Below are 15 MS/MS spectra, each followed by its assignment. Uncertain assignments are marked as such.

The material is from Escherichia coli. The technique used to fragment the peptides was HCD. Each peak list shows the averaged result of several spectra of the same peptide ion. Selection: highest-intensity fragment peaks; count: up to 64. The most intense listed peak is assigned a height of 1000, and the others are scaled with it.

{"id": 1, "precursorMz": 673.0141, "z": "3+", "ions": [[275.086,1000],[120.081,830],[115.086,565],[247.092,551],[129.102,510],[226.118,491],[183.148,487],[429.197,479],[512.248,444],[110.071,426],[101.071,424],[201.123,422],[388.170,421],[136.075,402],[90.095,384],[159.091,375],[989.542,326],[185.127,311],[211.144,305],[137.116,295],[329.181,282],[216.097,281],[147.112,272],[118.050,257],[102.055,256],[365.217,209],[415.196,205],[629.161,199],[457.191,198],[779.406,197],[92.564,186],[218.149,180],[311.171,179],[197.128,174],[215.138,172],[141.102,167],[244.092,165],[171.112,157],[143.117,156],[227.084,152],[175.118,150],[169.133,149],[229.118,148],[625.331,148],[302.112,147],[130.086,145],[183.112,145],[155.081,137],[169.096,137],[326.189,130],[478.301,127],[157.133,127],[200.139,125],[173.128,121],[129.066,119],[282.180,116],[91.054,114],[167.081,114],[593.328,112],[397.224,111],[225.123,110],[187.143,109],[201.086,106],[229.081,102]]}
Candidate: (cm)-SELSQLSPQPLWDIFAK
ID confidence: confident, 99%
Molecular formula: C93H141N21O29; Monoisotopic mass: 2016.0204 Da; Order not fixed by the main ion series: S1-E2, S4-Q9, P10-L11
Fragment ions: y1 (147.112), y2 (218.149), y3 (365.217), y3++ (183.112), y4 (478.301), y5 (593.328), y6 (779.406), y8 (989.542), b2 (275.086), b3 (388.170), y1-H2O (129.102), y1-NH3 (130.086), y2-H2O (200.139), y2-NH3 (201.123), b4-H2O (457.191), a1 (118.050), a2 (247.092), internal-LSQ-H2O (311.171), internal-LSQ (329.181), internal-PLW (397.224), internal-LWD (415.196), internal-PLWD (512.248), internal-PLWDI (625.331), imm. Q (101.071), imm. E (102.055), imm. F (120.081), imm. W (159.091)

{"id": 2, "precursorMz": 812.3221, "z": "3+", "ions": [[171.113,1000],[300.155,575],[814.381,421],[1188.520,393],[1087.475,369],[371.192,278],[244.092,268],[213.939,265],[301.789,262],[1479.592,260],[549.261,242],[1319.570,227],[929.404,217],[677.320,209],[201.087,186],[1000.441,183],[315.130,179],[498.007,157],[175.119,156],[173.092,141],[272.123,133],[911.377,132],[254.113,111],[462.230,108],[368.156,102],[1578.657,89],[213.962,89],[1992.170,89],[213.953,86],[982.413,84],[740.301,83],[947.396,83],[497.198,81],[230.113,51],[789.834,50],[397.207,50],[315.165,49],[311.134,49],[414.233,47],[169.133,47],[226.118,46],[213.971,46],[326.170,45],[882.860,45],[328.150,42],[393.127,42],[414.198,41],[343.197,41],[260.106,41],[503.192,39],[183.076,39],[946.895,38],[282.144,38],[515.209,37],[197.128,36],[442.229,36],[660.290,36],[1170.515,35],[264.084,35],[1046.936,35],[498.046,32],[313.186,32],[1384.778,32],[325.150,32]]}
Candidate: AVEAAGGEVCMT(ph)RADH(ph)QSGTER
ID confidence: probable, 90%
Molecular formula: C89H149N31O41P2S2; Monoisotopic mass: 2433.9444 Da; Order not fixed by the main ion series: A1-V2, G6-H16, G19-E21
Fragment ions: y1 (175.119), y4 (462.230), y5 (549.261), y6 (677.320), b2 (171.113), b3 (300.155), b4 (371.192), b5 (442.229), y6-NH3 (660.290), b3-H2O (282.144), a4 (343.197), a5 (414.233), internal-GGE (244.092), internal-EAA-H2O (254.113), internal-EAA (272.123), internal-AGGE (315.130)

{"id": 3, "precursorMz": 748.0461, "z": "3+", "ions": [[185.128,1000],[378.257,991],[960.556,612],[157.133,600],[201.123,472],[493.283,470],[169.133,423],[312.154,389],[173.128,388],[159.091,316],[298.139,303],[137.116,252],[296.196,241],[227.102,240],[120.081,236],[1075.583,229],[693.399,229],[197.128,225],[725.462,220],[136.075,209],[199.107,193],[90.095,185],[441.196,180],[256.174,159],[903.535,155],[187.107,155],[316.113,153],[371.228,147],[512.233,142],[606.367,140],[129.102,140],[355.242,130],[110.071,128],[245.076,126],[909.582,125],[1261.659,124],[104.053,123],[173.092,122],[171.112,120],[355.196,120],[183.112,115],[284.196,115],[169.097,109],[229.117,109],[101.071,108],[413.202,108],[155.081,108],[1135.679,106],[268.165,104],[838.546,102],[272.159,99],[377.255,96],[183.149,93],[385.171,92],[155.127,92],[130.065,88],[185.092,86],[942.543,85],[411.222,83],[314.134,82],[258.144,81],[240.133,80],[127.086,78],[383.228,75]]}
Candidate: LSLATPVDEAWDGPLSLN(deam)GK(deam)R(cit)
ID confidence: possible, 60%
Fragment ions: b2 (201.123), y3-NH3++ (173.092), b2-H2O (183.112), b3-H2O (296.196), a2 (173.128), imm. W (159.091)

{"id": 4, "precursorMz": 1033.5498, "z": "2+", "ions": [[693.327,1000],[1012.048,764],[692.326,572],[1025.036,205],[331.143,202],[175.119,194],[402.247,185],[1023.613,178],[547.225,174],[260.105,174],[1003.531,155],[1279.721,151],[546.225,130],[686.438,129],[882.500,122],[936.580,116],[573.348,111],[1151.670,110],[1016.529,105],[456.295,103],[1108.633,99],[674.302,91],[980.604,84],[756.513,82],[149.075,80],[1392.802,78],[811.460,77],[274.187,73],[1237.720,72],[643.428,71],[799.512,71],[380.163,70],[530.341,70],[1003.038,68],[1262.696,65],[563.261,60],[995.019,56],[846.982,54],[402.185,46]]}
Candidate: MQAASGQLQQSHLLK(carb)QVR
ID confidence: confident, 99%
Molecular formula: C86H148N30O27S; Monoisotopic mass: 2065.0851 Da; Order not fixed by the main ion series: M1-Q2, S5-G6
Fragment ions: y1 (175.119), y2 (274.187), y3 (402.247), y4 (573.348), y5 (686.438), y6 (799.512), y7 (936.580), y8 (1023.613), y9 (1151.670), y10 (1279.721), y11 (1392.802), b2 (260.105), b3 (331.143), b4 (402.185), b6 (546.225), b7 (674.302), y10-NH3 (1262.696), precursor-NH3++ (1025.036)

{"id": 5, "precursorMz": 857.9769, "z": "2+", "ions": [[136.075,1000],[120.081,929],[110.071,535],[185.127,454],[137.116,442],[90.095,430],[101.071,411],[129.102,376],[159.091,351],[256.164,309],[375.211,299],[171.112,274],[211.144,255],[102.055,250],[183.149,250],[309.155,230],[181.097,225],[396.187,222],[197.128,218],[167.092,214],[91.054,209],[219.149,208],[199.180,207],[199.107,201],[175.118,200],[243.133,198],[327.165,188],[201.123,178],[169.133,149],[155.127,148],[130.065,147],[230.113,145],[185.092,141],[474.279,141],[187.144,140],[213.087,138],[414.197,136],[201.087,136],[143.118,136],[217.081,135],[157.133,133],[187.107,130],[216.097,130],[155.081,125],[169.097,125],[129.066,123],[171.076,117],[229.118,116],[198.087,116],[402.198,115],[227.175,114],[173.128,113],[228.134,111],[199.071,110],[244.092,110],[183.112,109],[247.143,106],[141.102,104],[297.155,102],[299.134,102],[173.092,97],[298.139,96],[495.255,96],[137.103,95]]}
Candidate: PTQSVLTITSNVVYGK(+8)
ID confidence: probable, 90%
Molecular formula: C70[13C]6H127N17[15N]2O25; Monoisotopic mass: 1713.9392 Da; Order not fixed by the main ion series: P1-T2, V5-V12, Y14-G15
Fragment ions: y1 (155.127), y3 (375.211), y4 (474.279), b2 (199.107), b3 (327.165), b4 (414.197), y1-H2O (137.116), b2-H2O (181.097), b3-H2O (309.155), b4-H2O (396.187), b5-H2O (495.255), a2 (171.112), internal-TSNV (402.198), imm. Q (101.071), imm. Y (136.075)

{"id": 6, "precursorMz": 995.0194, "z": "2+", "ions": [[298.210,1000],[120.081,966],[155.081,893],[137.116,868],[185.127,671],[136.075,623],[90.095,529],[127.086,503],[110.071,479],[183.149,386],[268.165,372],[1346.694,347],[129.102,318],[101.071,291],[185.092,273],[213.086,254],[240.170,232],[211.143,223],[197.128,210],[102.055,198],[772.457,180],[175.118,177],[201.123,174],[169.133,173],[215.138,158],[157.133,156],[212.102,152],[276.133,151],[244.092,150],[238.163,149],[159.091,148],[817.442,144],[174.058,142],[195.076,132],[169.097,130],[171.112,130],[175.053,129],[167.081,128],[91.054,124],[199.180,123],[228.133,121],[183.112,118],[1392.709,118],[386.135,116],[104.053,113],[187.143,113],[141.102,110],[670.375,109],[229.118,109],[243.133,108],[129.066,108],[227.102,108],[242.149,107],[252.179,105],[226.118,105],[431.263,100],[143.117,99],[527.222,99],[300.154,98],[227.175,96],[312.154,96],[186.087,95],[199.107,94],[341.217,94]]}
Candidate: GPILTDSGGFQVFSLGDIR(+10)
ID confidence: probable, 90%
Molecular formula: C83[13C]6H139N19[15N]4O28; Monoisotopic mass: 1988.0243 Da; Order not fixed by the main ion series: G1-P2, L4-D6, S7-V12, S14-D17
Fragment ions: y1 (185.127), y2 (298.210), y6 (670.375), y7 (817.442), y13 (1392.709), b2 (155.081), b3 (268.165), a2 (127.086), a3 (240.170), imm. Q (101.071), imm. F (120.081)

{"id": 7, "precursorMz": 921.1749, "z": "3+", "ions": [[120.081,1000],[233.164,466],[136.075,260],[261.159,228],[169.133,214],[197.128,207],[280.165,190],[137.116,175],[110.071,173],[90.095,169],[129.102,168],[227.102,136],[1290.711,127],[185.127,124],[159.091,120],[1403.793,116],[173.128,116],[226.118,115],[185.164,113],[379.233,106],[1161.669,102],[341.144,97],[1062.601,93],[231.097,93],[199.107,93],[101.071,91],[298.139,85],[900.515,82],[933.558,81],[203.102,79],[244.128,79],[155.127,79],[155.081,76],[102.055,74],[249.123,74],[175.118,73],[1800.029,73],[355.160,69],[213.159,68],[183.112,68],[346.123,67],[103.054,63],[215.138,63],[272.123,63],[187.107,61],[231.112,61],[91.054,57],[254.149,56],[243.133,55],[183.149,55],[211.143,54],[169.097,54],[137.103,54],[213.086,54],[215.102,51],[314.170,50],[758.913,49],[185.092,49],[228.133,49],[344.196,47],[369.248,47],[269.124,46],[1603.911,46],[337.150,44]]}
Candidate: IFTEDGVSIPVTVIEVEANR(+10)VTQVK(+8)
ID confidence: probable, 90%
Molecular formula: C110[13C]12H203N25[15N]6O40; Monoisotopic mass: 2760.5028 Da; Order not fixed by the main ion series: I1-F2, T3-I9, P10-V11, T12-V13, A18-V24
Fragment ions: y1 (155.127), y8 (933.558), y9 (1062.601), y10 (1161.669), y11 (1290.711), y12 (1403.793), y14 (1603.911), y16 (1800.029), y16++ (900.515), b2 (261.159), y1-H2O (137.116), b3-H2O (344.196), a2 (233.164), internal-GVS-H2O (226.118), internal-GVS (244.128), internal-DGV (272.123), internal-TED (346.123), imm. Q (101.071), imm. E (102.055), imm. F (120.081)

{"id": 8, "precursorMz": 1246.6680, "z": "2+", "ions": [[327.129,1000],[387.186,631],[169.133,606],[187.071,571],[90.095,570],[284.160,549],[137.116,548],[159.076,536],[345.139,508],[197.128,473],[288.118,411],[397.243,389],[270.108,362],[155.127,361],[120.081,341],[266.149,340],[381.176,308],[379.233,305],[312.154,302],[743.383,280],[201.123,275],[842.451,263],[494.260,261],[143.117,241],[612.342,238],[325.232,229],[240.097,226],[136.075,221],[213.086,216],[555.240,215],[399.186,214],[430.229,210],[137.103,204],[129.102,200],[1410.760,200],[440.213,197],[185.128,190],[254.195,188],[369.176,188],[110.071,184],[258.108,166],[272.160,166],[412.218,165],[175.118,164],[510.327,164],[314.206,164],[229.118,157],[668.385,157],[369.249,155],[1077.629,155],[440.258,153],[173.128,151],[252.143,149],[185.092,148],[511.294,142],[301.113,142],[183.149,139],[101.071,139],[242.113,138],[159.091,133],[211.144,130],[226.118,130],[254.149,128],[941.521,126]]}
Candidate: DATGIDPVSLIAFDK(+8)VVMTADAVK(+8)
ID confidence: confident, 99%
Molecular formula: C98[13C]12H182N22[15N]4O36S; Monoisotopic mass: 2491.3215 Da; Order not fixed by the main ion series: D1-A2, I5-I11, A12-D14
Fragment ions: y1 (155.127), y2 (254.195), y3 (325.232), y4 (440.258), y5 (511.294), y6 (612.342), y7 (743.383), y8 (842.451), y9 (941.521), y10 (1077.629), y13 (1410.760), b2 (187.071), b3 (288.118), b4 (345.139), y1-H2O (137.116), b3-H2O (270.108), b4-H2O (327.129), b5-H2O (440.213), b6-H2O (555.240), a2 (159.076), internal-TGI-H2O (254.149), internal-ADA (258.108), internal-PVS-H2O (266.149), internal-TGI (272.160), internal-PVS (284.160), internal-DPV (312.154), internal-SLI (314.206), internal-TGID (387.186), internal-PVSL (397.243), internal-DPVS (399.186), internal-PVSLI (510.327), imm. F (120.081)

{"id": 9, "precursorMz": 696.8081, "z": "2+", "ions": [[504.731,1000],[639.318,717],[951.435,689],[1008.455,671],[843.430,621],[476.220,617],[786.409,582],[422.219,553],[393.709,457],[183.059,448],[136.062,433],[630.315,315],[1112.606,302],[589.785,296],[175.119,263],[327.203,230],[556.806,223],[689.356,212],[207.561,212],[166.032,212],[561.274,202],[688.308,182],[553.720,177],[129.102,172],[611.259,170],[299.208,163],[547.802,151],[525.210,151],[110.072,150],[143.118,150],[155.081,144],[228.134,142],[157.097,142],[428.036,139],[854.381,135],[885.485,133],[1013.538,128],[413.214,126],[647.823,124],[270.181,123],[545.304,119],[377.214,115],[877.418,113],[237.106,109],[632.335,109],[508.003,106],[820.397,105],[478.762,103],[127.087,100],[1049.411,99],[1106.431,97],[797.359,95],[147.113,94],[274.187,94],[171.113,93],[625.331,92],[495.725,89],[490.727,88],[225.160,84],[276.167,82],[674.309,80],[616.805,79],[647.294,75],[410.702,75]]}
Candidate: DGAANSH(ph)AAIMVR
ID confidence: probable, 90%
Molecular formula: C53H90N19O21PS; Monoisotopic mass: 1391.6017 Da; Order not fixed by the main ion series: G2-S6, H7-M11
Fragment ions: y1 (175.119), y2 (274.187), y7 (877.418), y12++ (639.318), precursor-H3PO4++ (647.823), precursor-NH3++ (688.308), imm. H (110.072)

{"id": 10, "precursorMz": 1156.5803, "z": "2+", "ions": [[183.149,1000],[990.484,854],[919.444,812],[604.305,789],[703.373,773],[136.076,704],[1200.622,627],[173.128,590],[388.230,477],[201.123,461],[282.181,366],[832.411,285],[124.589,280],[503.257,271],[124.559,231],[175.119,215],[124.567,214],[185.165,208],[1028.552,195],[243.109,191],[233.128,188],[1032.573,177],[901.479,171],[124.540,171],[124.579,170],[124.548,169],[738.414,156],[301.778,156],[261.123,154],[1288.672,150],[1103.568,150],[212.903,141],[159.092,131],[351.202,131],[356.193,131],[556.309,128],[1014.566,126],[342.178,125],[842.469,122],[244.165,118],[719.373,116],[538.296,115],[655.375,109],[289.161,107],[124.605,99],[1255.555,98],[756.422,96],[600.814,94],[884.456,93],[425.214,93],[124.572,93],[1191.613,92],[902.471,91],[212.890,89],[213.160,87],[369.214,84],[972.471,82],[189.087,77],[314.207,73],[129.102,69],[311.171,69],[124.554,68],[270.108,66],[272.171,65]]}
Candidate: TVINQVT(ph)YLPIASEVTDVNR
ID confidence: confident, 99%
Molecular formula: C98H163N26O36P; Monoisotopic mass: 2311.1461 Da; Order not fixed by the main ion series: T1-V2, N4-Q5, T7-L9
Fragment ions: y1 (175.119), y2 (289.161), y3 (388.230), y4 (503.257), y5 (604.305), y6 (703.373), y7 (832.411), y8 (919.444), y9 (990.484), y10 (1103.568), y11 (1200.622), y11++ (600.814), b2 (201.123), b3 (314.207), b5 (556.309), b6 (655.375), y9-H2O (972.471), b5-H2O (538.296), b7-H3PO4 (738.414), b8-H3PO4 (901.479), b9-H3PO4 (1014.566), a2 (173.128), internal-VI-CO (185.165), internal-VI (213.160), internal-NQ (243.109), internal-PIA (282.181), internal-NQV (342.178), internal-INQ (356.193), internal-PIAS (369.214), imm. Y (136.076), b8-H3PO4 13C (902.471)

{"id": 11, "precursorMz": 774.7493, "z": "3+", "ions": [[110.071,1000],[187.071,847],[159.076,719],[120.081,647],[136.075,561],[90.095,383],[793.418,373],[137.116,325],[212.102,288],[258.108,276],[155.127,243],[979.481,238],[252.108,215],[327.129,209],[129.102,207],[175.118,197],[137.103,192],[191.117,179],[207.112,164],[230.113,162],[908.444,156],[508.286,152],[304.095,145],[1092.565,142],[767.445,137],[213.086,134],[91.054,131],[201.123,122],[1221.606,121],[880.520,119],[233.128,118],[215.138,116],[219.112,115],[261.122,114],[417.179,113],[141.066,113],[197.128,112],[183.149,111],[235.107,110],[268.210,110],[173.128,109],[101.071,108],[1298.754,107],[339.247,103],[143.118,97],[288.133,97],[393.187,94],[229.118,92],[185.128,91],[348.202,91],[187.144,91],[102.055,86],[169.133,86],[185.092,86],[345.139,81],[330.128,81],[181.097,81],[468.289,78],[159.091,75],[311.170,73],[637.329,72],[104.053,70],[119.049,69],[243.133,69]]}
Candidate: DAASFAPLHNPAHLIGIEEALK(+8)
ID confidence: probable, 90%
Molecular formula: C99[13C]6H164N26[15N]2O31; Monoisotopic mass: 2321.2259 Da; Order not fixed by the main ion series: D1-A2, F5-N10, P11-L14, I15-E18
Fragment ions: y1 (155.127), y2 (268.210), y3 (339.247), y4 (468.289), y8 (880.520), y12 (1298.754), b2 (187.071), b3 (258.108), b4 (345.139), y1-H2O (137.116), b4-H2O (327.129), a2 (159.076), a3 (230.113), internal-AL (185.128), internal-FA-CO (191.117), internal-SF-CO (207.112), internal-NP (212.102), internal-IE-CO (215.138), internal-FA (219.112), internal-SF (235.107), internal-IE (243.133), internal-HN (252.108), internal-EEA (330.128), internal-PLH (348.202), imm. E (102.055), imm. H (110.071), imm. F (120.081)

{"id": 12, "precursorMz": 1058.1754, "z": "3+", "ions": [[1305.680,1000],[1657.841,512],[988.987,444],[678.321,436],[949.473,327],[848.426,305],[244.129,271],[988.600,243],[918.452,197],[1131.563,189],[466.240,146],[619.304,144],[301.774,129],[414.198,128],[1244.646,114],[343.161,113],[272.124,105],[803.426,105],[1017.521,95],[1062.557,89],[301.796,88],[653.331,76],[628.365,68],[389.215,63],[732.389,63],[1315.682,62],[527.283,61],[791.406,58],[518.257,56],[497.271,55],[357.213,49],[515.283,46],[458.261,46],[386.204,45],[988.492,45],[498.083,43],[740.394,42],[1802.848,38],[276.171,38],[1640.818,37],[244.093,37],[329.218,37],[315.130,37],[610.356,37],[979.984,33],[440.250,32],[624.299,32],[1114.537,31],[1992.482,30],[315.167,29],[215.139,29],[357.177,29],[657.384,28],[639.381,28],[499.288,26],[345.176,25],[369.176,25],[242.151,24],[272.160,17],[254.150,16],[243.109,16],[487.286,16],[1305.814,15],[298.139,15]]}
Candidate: VWKLVY(ph)EH(ph)TAKGDVAALNVDALTENQK
ID confidence: likely, 75%
Also possible: VWKLVYEH(ph)T(ph)AKGDVAALNVDALTENQK (unlikely, 10%)
The peaks do not settle the modification site.
Fragment ions, assuming the first: y3 (389.215), y4 (518.257), y5 (619.304), y6 (732.389), y7 (803.426), y8 (918.452), y9 (1017.521), y10 (1131.563), y11 (1244.646), y12 (1315.682), y16 (1657.841), y10-NH3 (1114.537), y16-NH3 (1640.818), internal-VAA (242.151), internal-GDV (272.124), internal-GDVA (343.161), internal-DVAA (357.177)

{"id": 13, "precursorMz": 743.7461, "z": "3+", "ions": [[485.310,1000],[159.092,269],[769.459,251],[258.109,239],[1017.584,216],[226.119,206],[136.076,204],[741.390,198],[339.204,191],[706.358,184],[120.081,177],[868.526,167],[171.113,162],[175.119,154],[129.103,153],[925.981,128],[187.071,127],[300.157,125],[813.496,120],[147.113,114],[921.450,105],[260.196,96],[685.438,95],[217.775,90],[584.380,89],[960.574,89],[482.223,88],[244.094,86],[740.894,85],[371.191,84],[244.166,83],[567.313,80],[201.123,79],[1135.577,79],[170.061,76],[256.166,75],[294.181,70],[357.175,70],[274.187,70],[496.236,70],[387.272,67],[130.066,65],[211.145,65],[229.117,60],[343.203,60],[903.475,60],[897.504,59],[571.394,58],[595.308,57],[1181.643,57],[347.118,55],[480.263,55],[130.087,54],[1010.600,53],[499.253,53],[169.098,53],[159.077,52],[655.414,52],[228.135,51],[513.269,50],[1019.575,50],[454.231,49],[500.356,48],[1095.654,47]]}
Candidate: SNYTVGKVGVENLVNAVPQLK
ID confidence: probable, 90%
Molecular formula: C99H165N27O31; Monoisotopic mass: 2228.2165 Da; Order not fixed by the main ion series: S1-E11, N12-L13, P18-Q19
Fragment ions: y1 (147.113), y2 (260.196), y4 (485.310), y5 (584.380), y6 (655.414), y7 (769.459), y8 (868.526), y10 (1095.654), y1-H2O (129.103), y1-NH3 (130.087), internal-VGV (256.166), internal-PQL (339.204), internal-ENL (357.175), imm. Y (136.076)

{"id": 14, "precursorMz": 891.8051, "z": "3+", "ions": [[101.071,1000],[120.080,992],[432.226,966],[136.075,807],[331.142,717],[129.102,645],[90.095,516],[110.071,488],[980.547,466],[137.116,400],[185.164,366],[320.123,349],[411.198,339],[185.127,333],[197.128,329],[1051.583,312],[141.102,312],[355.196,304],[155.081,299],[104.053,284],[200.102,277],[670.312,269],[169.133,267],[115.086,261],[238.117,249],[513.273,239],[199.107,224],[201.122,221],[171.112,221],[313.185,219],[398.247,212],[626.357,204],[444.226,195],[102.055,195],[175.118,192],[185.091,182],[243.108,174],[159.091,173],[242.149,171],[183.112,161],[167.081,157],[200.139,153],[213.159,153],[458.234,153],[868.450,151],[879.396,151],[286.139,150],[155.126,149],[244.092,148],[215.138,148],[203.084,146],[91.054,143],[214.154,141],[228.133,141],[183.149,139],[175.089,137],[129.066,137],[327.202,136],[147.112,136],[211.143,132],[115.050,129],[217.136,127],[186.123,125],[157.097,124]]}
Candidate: MAQILDTTPQPAQNIAPSAVIDATAK(+8)
ID confidence: probable, 90%
Molecular formula: C109[13C]6H193N29[15N]2O39S; Monoisotopic mass: 2672.3935 Da; Order not fixed by the main ion series: M1-A2, L5-I15, P17-V20, A23-A25
Fragment ions: y1 (155.126), y4 (398.247), y5 (513.273), y6 (626.357), y10 (980.547), y11 (1051.583), b2 (203.084), b3 (331.142), b4 (444.226), y1-H2O (137.116), a2 (175.089), imm. Q (101.071), imm. M (104.053)

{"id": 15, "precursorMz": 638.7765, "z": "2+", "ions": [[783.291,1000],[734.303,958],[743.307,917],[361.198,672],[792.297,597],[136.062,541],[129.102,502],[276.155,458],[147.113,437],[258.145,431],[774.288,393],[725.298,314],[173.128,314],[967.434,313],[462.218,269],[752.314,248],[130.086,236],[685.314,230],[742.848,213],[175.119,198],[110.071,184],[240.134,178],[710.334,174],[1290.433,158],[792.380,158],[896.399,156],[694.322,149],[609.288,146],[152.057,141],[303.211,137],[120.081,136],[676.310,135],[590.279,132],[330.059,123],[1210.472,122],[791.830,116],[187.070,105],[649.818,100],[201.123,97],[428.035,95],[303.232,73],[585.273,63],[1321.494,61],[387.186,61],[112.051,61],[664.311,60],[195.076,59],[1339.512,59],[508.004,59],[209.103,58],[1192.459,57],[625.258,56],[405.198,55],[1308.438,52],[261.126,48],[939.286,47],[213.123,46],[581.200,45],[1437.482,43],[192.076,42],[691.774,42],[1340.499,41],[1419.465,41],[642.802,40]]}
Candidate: T(ph)KAGETFGEEK
ID confidence: confident, 99%
Molecular formula: C51H82N13O23P; Monoisotopic mass: 1275.5384 Da; Order not fixed by the main ion series: T1-K2, G4-E5
Fragment ions: y1 (147.113), y2 (276.155), y3 (405.198), y4 (462.218), y5 (609.288), y6 (710.334), y8 (896.399), y9 (967.434), y1-H2O (129.102), y1-NH3 (130.086), y2-H2O (258.145), y3-H2O (387.186), imm. F (120.081)